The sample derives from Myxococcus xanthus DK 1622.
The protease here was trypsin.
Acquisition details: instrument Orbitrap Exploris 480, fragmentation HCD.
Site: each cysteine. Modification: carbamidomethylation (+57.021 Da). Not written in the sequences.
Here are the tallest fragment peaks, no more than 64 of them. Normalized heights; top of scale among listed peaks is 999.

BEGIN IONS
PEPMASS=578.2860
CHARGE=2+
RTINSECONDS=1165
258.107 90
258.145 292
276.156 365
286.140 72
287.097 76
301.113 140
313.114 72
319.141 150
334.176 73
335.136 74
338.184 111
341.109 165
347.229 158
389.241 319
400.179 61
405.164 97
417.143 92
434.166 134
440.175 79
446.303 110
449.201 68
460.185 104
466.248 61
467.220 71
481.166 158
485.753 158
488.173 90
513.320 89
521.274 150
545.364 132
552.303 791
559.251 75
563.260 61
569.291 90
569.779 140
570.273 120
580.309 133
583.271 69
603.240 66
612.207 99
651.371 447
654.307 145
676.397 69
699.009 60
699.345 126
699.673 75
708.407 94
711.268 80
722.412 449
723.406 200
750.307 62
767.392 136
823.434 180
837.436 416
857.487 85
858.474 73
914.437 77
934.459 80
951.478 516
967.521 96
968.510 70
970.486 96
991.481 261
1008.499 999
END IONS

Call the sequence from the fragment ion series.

At charge 2+, a precursor m/z of 578.2860 gives a neutral mass of 1154.557 Da.

Starting from water plus a proton (19.018), the y series reads from the C-terminus:
y2 276.156: +257.138 = a gap that fits E + K, or R + T (order open)
y3 389.241: +113.085 = L/I
y4 552.303: +163.062 = Y
y5 651.371: +99.068 = V
y6 722.412: +71.041 = A
y7 837.436: +115.024 = D
y8 951.478: +114.042 = N
y9 1008.499: +57.021 = G
The gap from the last y ion to the whole peptide (MH+) is 147.07, which corresponds to F

The b-ion series, read from the N-terminus, with a start of 1.007 (one proton):
b(n) 319.141: +318.134 = residues not identified by this step
b(n) 434.166: +115.025 = D

Result: FGNDAVYL[257.138], incomplete where a mass is shown. Read L as L or I.

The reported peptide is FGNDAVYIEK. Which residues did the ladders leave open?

The gap of 257.138 is EK, calculated 257.138.
Peptide mass: 1154.561 Da (calculated).

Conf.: 0.99
Ions assigned: {"1008.499": "y9", "552.303": "y4", "951.478": "y8", "722.412": "y6", "651.371": "y5", "837.436": "y7", "276.156": "y2", "389.241": "y3", "258.145": "y2-H2O", "991.481": "y9-NH3", "319.141": "b3", "569.779": "prec-NH3^2", "301.113": "int. NDA", "434.166": "b4", "417.143": "b4-NH3", "488.173": "b5-NH3", "934.459": "y8-NH3", "287.097": "int. GND", "334.176": "int. AVY", "286.140": "int. DAV", "449.201": "int. DAVY", "750.307": "b7-NH3"}